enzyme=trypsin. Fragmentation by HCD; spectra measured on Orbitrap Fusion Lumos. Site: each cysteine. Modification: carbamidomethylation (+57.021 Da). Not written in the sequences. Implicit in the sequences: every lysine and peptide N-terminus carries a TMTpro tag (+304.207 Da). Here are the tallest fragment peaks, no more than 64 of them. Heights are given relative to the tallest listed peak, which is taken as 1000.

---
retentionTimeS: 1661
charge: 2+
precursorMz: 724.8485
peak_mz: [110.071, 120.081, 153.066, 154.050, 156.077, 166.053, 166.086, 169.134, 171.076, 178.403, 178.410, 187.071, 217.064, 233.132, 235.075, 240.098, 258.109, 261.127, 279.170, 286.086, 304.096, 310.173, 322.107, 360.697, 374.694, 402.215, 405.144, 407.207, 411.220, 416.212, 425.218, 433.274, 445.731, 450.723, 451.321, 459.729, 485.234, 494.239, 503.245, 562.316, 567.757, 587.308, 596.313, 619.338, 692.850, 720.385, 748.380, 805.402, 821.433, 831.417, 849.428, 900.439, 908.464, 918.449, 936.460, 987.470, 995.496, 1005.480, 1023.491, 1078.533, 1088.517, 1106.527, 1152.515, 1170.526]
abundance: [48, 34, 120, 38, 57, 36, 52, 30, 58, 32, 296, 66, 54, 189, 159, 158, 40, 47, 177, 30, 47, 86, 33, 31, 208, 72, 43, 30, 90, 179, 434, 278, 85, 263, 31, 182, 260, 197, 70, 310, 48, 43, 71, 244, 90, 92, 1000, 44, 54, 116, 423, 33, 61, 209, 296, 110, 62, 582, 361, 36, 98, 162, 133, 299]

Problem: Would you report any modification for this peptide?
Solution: Yes. Mods: oxidation on M8.

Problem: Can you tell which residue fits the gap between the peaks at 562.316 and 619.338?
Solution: The match is glycine (G): gap 57.022, residue mass 57.021.

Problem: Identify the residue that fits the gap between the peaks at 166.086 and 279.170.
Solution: It works out to 113.084, which fits leucine or isoleucine (L/I) (residue mass 113.084).

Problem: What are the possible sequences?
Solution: QEGETSSM(+15.99)IF, firm

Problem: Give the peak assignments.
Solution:
b_4: 748.380
b_7-H2O: 1005.480
b_5: 849.428
b_7: 1023.491
b_2: 562.316
b_8: 1170.526
b_6: 936.460
b_1: 433.274
b_3: 619.338
b_6-H2O: 918.449
internal M(+15.99)I-CO: 233.132
y_2: 279.170
b_8-CH4SO: 1106.527
internal SM(+15.99): 235.075
b_8-H2O: 1152.515
b_5-H2O: 831.417
a_4: 720.385
precursor-CH4SO 2+: 692.850
internal EG: 187.071
a_7: 995.496
a_6: 908.464
internal SM(+15.99)-H2O: 217.064
a_5: 821.433
y_1: 166.086
internal M(+15.99)I: 261.127
internal SSM(+15.99)-H2O: 304.096
imm(F): 120.081
internal SSM(+15.99): 322.107

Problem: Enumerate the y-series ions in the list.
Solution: y1 and y2.

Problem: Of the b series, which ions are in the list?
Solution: b1, b2, b3, b4, b5, b6, b7 and b8.

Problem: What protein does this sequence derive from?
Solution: Oxaloacetate tautomerase FAHD1, mitochondrial (FAHD1, Q6P587), residues 155 to 164.

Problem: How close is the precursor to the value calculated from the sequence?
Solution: From the calculated m/z, 724.8486, an error of -0.1 ppm follows.